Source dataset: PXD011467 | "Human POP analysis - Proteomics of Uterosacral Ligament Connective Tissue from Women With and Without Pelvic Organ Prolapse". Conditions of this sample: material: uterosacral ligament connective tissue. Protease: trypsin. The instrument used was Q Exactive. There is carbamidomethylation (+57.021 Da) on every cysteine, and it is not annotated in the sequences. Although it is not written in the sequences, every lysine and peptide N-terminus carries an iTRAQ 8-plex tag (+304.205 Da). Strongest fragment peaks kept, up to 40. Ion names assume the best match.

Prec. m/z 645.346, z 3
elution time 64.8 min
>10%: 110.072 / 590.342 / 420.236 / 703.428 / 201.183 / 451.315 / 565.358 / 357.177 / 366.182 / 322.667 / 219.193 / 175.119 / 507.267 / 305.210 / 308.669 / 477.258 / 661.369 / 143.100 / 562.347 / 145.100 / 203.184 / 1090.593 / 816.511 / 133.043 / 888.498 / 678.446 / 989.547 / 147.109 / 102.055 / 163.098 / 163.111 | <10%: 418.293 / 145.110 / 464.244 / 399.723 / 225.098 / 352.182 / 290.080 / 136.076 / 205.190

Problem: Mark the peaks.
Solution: [(175.119, "y1"), (661.369, "y5"), (888.498, "y7"), (989.547, "y8"), (1090.593, "y9"), (420.236, "b1"), (507.267, "b2"), (322.667, "b3²⁺"), (366.182, "b4²⁺"), (357.177, "b4-H2O²⁺"), (464.244, "b6-H2O²⁺"), (225.098, "int(SH)"), (102.055, "immonium E"), (110.072, "immonium H"), (305.210, "tag ion")]

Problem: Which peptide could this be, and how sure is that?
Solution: DSHSLTTNIMEILR (confidence 99%)
Further peaks fit a co-eluting peptide: DGIILCEFINK, 3+, precursor 644.03. Ions: y1 451.315, b2 477.258, y2 565.358, b3 590.342, y3 678.446, b4 703.428, b5 816.511